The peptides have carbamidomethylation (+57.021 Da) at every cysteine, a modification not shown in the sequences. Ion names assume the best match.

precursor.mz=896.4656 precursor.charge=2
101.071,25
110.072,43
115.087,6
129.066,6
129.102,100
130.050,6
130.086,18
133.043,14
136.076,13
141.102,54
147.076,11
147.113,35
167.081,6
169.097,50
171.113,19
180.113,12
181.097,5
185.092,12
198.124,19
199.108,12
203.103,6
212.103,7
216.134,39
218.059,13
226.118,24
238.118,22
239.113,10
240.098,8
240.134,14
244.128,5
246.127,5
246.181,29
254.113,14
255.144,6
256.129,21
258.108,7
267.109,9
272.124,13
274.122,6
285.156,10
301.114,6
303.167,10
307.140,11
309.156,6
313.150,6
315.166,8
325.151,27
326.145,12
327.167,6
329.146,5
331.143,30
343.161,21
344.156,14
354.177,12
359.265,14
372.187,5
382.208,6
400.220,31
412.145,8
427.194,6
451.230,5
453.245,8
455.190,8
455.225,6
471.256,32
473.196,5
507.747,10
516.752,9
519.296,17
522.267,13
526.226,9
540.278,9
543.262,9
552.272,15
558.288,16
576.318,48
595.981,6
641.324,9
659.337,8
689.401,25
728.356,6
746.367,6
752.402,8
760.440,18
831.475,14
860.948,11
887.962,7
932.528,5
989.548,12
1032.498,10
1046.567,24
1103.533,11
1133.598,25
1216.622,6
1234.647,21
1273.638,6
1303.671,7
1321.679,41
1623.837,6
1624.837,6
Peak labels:
* 147.113 = y1 +K
* 246.181 = y2 +V
* 359.265 = y3 +L
* 519.296 = y4 +C
* 576.318 = y5 +G
* 689.401 = y6 +L
* 760.440 = y7 +A
* 831.475 = y8 +A
* 932.528 = y9 +T
* 989.548 = y10 +G
* 1046.567 = y11 +G
* 1133.598 = y12 +S
* 1234.647 = y13 +T
* 1321.679 = y14 +S
* 1623.837 = y17 +SSK
* 860.948 = y18^2 +P
* 169.097 = b2 +AP
* 256.129 = b3 +S
* 343.161 = b4 +S
* 471.256 = b5 +K
* 558.288 = b6 +S
* 659.337 = b7 +T
* 746.367 = b8 +S
* 1032.498 = b12
* 516.752 = b12^2
* 1103.533 = b13 +A
* 552.272 = b13^2
* 1216.622 = b14 +L
* 1273.638 = b15 +G
* 129.102 = y1-H2O
* 130.086 = y1-NH3
* 1303.671 = y14-H2O
* 238.118 = b3-H2O
* 325.151 = b4-H2O
* 453.245 = b5-H2O
* 540.278 = b6-H2O
* 641.324 = b7-H2O
* 728.356 = b8-H2O
* 507.747 = b12-H2O^2
* 543.262 = b13-H2O^2
* 141.102 = a2
* 315.166 = a4
* 887.962 = parent-NH3^2
* 167.081 = int(PS-H2O)
* 171.113 = int(LG)
* 185.092 = int(PS)
* 198.124 = int(SK-H2O)
* 216.134 = int(SK)
* 218.059 = int(GC)
* 226.118 = int(TAA-H2O)
* 244.128 = int(TAA)
* 246.127 = int(CL-CO)
* 254.113 = int(PSS-H2O)
* 272.124 = int(PSS)
* 274.122 = int(CL)
* 285.156 = int(SSK-H2O)
* 303.167 = int(SSK)
* 331.143 = int(LGC)
* 400.220 = int(PSSK)
* 133.043 = immonium C(cam)
* 1624.837 = y17 isotope
Peptide: APSSKSTSGGTAALGCLVK
Conf.: 0.99
PTMs: only the fixed ones; Chemical formula: C74H130N22O27S; Calculated monoisotopic mass: 1790.9196 Da; Observed mass: 1790.917 Da; Stretches of unproven order: none

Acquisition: The sample derives from Homo sapiens. The study asks why the celiac disease associated HLA-DQ variants DQ2.5, DQ2.2 and DQ7.5 carry different disease risks by comparing the self-peptides they present. HLA-DQ molecules were affinity purified from nine EBV-transformed B-lymphoblastoid cell lines, three per DQ type, and the bound peptides were eluted. Each cell line had two biological experiments, each run in triplicate by LC-MS/MS, for label-free relative quantification and binding motif analysis. The sample: strain: EBV-transformed B-lymphoblastoid cell line; material: cells; medium: RPMI with 10% fetal calf serum; extract: HLA-DQ bound peptides, anti-DQ affinity purification and acid elution; method: nano-LC C18, Q Exactive data-dependent acquisition, positive mode. Peptide fragmentation: HCD.